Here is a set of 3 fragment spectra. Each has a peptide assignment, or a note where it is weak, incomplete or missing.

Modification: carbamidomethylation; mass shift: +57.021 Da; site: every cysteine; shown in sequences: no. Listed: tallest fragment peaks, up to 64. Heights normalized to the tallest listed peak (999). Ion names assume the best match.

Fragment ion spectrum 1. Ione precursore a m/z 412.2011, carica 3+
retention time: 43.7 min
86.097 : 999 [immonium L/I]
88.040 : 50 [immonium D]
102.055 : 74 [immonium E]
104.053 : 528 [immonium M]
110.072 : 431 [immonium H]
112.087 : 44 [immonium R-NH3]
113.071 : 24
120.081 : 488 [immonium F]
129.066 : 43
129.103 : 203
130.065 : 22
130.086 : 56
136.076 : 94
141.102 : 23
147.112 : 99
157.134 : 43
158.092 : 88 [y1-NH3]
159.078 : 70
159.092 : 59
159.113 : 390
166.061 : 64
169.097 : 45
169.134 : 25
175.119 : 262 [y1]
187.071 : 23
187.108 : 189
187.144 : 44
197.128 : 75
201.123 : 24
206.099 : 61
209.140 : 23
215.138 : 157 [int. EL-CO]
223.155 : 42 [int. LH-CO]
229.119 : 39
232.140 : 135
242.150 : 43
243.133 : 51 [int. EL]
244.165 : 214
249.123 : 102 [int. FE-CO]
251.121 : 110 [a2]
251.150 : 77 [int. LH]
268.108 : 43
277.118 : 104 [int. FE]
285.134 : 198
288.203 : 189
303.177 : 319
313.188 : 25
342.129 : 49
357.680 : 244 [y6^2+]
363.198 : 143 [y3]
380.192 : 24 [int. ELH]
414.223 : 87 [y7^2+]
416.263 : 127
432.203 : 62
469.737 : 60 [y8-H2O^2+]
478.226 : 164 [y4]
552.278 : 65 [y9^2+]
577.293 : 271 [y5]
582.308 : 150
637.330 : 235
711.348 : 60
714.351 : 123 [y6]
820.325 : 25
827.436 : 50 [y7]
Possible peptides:
  MFELHVDSTR: very high
Residues the ladder does not order: F2-E3, S8-T9

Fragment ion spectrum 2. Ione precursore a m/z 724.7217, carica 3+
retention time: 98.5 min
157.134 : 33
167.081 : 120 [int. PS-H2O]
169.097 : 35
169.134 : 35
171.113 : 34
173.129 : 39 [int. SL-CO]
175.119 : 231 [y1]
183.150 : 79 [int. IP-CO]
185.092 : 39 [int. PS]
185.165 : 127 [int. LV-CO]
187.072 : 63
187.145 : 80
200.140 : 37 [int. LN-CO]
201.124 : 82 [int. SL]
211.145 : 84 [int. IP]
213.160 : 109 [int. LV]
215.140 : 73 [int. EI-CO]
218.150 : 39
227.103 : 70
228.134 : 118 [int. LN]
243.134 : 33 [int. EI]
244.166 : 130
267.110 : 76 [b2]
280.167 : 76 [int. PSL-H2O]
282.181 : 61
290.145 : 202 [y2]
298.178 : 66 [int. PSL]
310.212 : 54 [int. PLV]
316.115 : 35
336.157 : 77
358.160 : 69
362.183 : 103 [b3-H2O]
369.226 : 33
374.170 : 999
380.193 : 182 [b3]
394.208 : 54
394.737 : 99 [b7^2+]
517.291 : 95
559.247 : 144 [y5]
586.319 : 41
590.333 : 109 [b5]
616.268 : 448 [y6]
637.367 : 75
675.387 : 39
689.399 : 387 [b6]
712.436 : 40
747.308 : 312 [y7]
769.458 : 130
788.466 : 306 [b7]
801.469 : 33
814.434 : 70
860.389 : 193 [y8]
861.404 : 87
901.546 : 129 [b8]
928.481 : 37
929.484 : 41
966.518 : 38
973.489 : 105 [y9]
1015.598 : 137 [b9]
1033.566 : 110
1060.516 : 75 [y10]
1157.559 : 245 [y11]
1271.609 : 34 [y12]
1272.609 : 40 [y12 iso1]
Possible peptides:
  HEIPLVVLNPSLLMGPGDDR: very high
Residues the ladder does not order: H1-E2, P4-L5, P16-D18

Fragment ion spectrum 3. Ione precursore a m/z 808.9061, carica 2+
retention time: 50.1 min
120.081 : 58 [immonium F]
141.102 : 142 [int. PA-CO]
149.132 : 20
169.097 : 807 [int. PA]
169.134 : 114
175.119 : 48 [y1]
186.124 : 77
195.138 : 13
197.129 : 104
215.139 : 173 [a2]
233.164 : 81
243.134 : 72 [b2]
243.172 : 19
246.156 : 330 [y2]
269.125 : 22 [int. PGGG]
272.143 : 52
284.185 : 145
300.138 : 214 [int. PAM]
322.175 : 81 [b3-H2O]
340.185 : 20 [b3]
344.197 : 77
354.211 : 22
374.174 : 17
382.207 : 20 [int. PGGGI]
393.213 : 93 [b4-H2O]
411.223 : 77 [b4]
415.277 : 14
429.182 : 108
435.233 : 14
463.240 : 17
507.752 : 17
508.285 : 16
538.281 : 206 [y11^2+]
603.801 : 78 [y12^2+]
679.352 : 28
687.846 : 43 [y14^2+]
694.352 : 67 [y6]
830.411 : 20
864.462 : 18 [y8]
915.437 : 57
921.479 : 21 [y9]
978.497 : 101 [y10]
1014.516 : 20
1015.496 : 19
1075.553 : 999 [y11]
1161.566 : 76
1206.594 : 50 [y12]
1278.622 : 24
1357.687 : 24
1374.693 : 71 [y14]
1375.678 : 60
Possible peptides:
  EIPAMPGGGISFVDAR: low
  ELPAMPGGGISFVDAR: low
The sequence fits with Ile and with Leu.

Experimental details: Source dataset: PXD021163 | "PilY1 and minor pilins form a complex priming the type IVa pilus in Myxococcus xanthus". Sample from Myxococcus xanthus DK 1622. Peptides were produced with trypsin as the protease. For these measurements the instrument was Q Exactive.